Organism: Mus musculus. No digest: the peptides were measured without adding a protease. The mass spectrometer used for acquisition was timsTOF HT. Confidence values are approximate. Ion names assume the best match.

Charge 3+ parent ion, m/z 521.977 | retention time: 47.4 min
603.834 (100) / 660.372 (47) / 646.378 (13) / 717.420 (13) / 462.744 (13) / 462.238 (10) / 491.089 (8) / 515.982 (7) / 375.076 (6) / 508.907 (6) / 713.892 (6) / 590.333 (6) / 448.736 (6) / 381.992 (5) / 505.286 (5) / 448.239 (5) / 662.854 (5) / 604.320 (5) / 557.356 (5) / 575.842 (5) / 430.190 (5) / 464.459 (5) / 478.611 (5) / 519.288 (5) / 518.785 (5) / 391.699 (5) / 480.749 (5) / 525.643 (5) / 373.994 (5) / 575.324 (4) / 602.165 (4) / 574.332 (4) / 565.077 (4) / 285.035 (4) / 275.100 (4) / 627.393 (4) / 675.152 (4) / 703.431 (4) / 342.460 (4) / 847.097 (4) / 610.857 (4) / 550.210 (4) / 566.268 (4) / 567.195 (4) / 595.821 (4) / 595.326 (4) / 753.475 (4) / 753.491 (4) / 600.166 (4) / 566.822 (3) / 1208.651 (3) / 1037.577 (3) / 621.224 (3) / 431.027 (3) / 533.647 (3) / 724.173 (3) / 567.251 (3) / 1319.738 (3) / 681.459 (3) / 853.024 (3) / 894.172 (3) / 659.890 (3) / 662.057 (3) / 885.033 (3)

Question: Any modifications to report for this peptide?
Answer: No reportable modification.

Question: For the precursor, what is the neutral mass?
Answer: It is 1562.909 Da, since (m/z − 1.00728) × 3 gives that value.

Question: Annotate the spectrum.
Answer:
430.190 → b4
462.238 → b8++
515.982 → precursor-H2O+++
518.785 → b9++
519.288 → b9++ isotope
567.251 → b5
575.324 → b10++
595.326 → b11-NH3++
603.834 → b11++
660.372 → b12++
1319.738 → b12

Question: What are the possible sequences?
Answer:
  AEQTHRSILLGLLL, 98%

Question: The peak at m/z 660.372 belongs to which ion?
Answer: Assignment for m/z 660.372: b12++, i.e. the first 12 residues (AEQTHRSILLGL), charge 2+.